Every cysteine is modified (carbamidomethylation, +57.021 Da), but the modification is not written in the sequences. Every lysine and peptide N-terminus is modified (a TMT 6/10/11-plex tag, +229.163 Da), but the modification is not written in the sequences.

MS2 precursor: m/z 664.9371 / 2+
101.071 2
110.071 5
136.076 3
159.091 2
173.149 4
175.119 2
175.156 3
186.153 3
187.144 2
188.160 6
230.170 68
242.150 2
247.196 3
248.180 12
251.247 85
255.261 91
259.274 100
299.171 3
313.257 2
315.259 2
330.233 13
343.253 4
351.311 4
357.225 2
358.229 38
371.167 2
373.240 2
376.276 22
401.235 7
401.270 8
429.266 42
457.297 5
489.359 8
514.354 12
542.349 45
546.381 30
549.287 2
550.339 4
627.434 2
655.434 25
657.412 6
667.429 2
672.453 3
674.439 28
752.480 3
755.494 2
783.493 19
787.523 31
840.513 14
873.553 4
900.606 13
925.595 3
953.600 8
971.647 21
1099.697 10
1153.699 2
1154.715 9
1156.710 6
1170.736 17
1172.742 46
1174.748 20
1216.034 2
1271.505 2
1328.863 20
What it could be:
* QAILQGLK, confident, 99%
Modified residues: only the fixed ones; Mass error: +0.2 ppm; Bonds covered: 7 of 7; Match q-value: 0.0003; From protein: Enkurin (Enkurin, N0E3X2); Protein positions: 196-203; Taxon: Mytilus galloprovincialis; Measured neutral mass: 1327.860 Da
Fragment annotation: 101.071 Q immonium | 230.170 tag ion | 299.171 internal LQG | 330.233 a1 | 358.229 b1 | 376.276 y1 | 401.270 a2 | 429.266 b2 | 489.359 y2 | 514.354 a3 | 542.349 b3 | 546.381 y3 | 627.434 a4 | 655.434 b4 | 657.412 y4-NH3 | 674.439 y4 | 755.494 a5 | 783.493 b5 | 787.523 y5 | 840.513 b6 | 900.606 y6 | 953.600 b7 | 971.647 y7 | 1328.863 parent

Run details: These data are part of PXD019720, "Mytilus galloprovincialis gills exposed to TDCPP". Biological source: Mytilus galloprovincialis. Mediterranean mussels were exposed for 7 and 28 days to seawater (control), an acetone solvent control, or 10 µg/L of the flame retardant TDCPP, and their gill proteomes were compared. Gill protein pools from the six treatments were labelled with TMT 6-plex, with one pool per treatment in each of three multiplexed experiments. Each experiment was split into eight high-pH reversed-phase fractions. Sample details: run type: fraction series; material: gills; mixed conditions: control, solvent control (acetone) and TDCPP 10 µg/L at 7 and 28 days; extract: high pH reversed-phase peptide fraction; fraction: fraction 8. The proteins had been digested by trypsin. MS/MS acquired on LTQ Orbitrap Elite.